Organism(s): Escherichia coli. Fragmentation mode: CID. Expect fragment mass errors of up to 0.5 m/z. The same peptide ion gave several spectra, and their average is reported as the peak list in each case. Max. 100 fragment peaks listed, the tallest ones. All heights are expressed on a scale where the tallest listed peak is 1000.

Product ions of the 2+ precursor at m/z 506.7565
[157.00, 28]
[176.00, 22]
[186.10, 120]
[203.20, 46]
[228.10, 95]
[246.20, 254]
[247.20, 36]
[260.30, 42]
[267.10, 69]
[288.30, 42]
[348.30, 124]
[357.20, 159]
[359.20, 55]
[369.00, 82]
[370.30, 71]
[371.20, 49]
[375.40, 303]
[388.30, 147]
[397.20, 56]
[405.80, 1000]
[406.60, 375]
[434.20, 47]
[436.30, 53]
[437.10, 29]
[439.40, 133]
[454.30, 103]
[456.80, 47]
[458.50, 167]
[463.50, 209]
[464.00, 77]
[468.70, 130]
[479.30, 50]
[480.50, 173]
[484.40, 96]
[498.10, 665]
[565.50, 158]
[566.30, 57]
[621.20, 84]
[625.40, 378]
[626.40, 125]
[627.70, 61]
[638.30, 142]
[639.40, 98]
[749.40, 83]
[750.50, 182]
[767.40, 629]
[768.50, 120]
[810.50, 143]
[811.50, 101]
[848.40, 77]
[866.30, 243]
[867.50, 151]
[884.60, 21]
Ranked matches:
1. SDGQLHEVK	near certain, 99%
Chemical formula: C42H69N13O16; Monoisotopic mass: 1011.4985 Da; Explained intensity: 63%; Protein: Uncharacterized HTH-type transcriptional regulator YafC (yafC, P30864); Position in protein: 207-215; Species: Escherichia coli; Residues whose order the peaks leave open: G3-Q4, L5-H6
Interpreted peaks: b2-NH3 at 186.10; b2 at 203.20; y2 at 246.20; y3-H2O at 357.20; b4-H2O at 370.30; y3 at 375.40; b4 at 388.30; y7^2 at 405.80; y8-H2O^2 at 454.30; y8^2 at 463.50; prec-H2O^2 at 498.10; y5 at 625.40; y5 iso1 at 626.40; b6 at 638.30; b7-H2O at 749.40; b7 at 767.40; b7 iso1 at 768.50; y7 at 810.50; b8-H2O at 848.40; b8 at 866.30